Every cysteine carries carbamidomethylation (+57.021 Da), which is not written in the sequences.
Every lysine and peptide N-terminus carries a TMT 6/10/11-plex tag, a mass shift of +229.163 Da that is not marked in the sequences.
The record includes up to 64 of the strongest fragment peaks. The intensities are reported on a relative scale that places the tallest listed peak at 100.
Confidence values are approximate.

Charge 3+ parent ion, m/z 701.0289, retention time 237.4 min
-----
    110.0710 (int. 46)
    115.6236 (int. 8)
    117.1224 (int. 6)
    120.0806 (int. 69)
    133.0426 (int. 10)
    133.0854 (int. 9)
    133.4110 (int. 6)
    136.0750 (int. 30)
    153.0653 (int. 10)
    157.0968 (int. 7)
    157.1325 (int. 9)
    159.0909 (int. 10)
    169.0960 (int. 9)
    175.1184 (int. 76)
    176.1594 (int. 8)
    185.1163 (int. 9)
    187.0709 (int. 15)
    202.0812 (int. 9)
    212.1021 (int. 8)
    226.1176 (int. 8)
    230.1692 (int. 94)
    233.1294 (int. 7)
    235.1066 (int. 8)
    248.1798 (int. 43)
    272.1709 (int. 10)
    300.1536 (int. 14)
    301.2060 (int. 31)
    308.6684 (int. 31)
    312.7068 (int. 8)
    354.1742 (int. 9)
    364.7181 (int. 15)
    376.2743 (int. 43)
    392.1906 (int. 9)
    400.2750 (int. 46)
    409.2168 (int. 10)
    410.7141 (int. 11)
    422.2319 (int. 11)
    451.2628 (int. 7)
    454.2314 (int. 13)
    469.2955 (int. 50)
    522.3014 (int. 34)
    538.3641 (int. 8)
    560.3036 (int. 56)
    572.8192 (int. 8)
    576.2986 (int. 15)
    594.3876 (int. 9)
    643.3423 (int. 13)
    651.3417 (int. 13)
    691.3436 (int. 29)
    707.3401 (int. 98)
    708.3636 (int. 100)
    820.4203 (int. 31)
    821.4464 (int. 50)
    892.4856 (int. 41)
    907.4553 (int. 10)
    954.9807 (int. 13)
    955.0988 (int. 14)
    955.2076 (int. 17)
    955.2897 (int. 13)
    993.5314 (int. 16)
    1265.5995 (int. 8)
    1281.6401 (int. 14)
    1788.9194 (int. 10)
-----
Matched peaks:
- 175.1184: y1 +R
- 409.2168: y3 +FS
- 522.3014: y4 +I
- 651.3417: y5 +E
- 708.3636: y6 +G
- 821.4464: y7 +I
- 892.4856: y8 +A
- 993.5314: y9 +T
- 1281.6401: y12 +SNS
- 301.2060: b1 +A
- 400.2750: b2 +V
- 560.3036: b3 +C
- 707.3401: b4 +M[Oxidation]
- 820.4203: b5 +I
- 907.4553: b6 +S
- 392.1906: y3-NH3
- 691.3436: y6-NH3
- 643.3423: b4-CH4SO
- 187.0709: internal GE
- 202.0812: internal SN
- 235.1066: internal FS
- 300.1536: internal IGE
- 120.0806: imm F
- 133.0426: imm C(cam)
- 230.1692: intact tag
Proposed peptide: AVCM[Oxidation]ISNSTAIGEIFSR - very strong
PTMs: oxidation on M4
Theoretical neutral mass: 2100.0547 Da
Backbone bonds with an ion: 14 of 16
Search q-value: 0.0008
Observed mass: 2100.065 Da
Residues the ladder does not order: N7-S8, F15-S16

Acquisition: The sample was prepared from Chlamydomonas reinhardtii. Conditions of this sample: method: TMT 6-plex, Q Exactive Plus. Cleavage enzyme: trypsin. Fragmentation was done with HCD.